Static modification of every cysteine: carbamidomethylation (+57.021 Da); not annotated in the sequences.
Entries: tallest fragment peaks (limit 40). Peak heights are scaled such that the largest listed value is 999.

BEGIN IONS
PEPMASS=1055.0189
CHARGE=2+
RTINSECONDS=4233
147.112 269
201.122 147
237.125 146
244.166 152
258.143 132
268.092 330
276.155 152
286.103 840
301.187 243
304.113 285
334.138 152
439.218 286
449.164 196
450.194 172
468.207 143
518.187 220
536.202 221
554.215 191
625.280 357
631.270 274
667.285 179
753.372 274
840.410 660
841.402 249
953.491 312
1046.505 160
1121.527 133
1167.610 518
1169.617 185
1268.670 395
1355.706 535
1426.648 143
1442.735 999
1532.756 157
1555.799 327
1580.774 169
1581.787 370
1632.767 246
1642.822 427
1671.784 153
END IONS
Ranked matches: {"DSTYSLSSTLTLSKADYEK": 0.99}
Elemental formula: C91H145N21O36; Mass error: +3.4 ppm; Order not fixed by the main ion series: D1-T3, L10-T11
Ion assignments: 147.112 is y1; 201.122 is int SL; 258.143 is y2-H2O; 276.155 is y2; 286.103 is b3-H2O; 304.113 is b3; 439.218 is y3; 449.164 is b4-H2O; 536.202 is b5-H2O; 554.215 is b5; 625.280 is y5; 667.285 is b6; 753.372 is y6; 840.410 is y7; 953.491 is y8; 1046.505 is p-NH3 2+; 1167.610 is y10; 1268.670 is y11; 1355.706 is y12; 1442.735 is y13; 1555.799 is b15; 1642.822 is y15

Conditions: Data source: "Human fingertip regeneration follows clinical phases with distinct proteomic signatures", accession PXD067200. Organism(s): Homo sapiens. Conditions of this sample: material: wound fluid; clinical group: fingertip amputation wound; treatment: silicone finger cap. For digestion, trypsin was used. Tandem mass spectra were obtained on Q Exactive HF.